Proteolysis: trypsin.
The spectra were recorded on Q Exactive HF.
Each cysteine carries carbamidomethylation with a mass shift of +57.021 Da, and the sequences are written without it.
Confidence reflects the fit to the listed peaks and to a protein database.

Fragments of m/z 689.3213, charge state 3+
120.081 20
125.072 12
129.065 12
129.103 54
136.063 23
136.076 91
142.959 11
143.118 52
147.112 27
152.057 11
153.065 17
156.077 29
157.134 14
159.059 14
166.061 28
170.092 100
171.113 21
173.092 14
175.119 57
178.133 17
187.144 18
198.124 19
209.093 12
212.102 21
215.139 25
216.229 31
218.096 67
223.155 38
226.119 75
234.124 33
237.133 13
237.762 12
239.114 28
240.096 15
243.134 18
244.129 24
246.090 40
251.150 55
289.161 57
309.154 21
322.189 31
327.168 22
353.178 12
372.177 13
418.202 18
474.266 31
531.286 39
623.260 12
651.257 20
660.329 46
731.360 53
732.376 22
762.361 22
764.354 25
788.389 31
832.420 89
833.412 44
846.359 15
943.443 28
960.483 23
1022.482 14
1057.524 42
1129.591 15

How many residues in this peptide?
Its length is 17 residues.

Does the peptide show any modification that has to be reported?
No modifications to list.

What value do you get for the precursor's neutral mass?
2064.942 Da, which is the difference m/z − 1.00728 multiplied by 3.

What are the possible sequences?
NMIDKDEYPQTAEIENR
Assignment confidence: secure, 99%

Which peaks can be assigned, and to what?
136.076 immonium Y, 832.420 y7, 218.096 a2, 289.161 y2, 175.119 y1, 731.360 y6, 660.329 y5, 1057.524 y9, 246.090 b2, 531.286 y4, 943.443 y8-NH3, 960.483 y8, 418.202 y3, 846.359 b7, 372.177 internal-EIE

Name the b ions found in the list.
b2 and b7.

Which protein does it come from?
Glutamate decarboxylase (gadB, B4EWN7, Proteus mirabilis), residues 80 to 96.

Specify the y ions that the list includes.
y1, y2, y3, y4, y5, y6, y7, y8 and y9.